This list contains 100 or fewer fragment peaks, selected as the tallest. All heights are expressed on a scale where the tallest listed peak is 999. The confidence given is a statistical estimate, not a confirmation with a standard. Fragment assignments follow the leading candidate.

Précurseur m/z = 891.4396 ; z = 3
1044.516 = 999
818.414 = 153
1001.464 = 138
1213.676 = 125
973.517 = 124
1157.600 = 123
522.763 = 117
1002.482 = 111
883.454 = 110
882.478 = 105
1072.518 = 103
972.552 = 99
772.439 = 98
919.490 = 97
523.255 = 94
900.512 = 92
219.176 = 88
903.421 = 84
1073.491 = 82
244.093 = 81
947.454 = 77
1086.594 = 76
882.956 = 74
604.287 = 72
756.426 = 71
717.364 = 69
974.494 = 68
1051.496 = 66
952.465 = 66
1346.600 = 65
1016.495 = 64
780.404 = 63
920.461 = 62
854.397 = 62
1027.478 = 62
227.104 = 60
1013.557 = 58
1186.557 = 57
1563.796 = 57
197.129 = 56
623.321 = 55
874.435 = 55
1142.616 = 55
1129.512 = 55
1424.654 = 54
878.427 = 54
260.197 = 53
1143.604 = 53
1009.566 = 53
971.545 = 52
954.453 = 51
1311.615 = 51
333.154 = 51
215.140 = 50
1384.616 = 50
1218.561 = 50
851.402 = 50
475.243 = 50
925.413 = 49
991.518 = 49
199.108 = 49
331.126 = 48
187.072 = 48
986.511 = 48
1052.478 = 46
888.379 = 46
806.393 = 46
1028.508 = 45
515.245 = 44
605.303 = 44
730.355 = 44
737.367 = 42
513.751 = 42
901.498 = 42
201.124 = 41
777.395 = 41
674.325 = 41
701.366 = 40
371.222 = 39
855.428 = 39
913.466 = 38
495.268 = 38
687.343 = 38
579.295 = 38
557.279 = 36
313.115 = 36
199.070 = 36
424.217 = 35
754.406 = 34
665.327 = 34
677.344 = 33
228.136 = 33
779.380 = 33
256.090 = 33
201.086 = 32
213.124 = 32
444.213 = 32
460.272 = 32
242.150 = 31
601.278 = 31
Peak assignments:
y3	475.243
y4	604.287
y5	717.364
y6	818.414
y7	947.454
y8	1044.516
y8++	522.763
y9	1157.600
y9++	579.295
b4	495.268
b5	623.321
b6	737.367
b7	888.379
b8	1001.464
b10	1129.512
y8-NH3	1027.478
y8-H2O++	513.751
y18-H2O++	1016.495
b13-H2O	1384.616
b15-NH3++	806.393
b16-H2O++	854.397
LAG internal	242.150
GGE internal	244.093
GGES internal	331.126
Top hit: FPHLQNC[Trioxidation]LAGGESLLPETLENWR (probable)
PTMs: trioxidation on C7; Mass error: +10.1 ppm; Share of listed intensity explained: 37%; Bond coverage: 13 of 22; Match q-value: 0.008; Source protein: Acyl-coenzyme A synthetase ACSM2B, mitochondrial (ACSM2B, Q68CK6); Protein positions: 328-350; Observed mass: 2671.297 Da

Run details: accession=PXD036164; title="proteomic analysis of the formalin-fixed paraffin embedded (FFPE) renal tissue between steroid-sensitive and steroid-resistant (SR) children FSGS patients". The specimen is from Homo sapiens. The sample: material: kidney biopsy, formalin-fixed paraffin-embedded; clinical group: focal segmental glomerulosclerosis (children). Enzyme: trypsin. These are HCD spectra acquired on Q Exactive HF.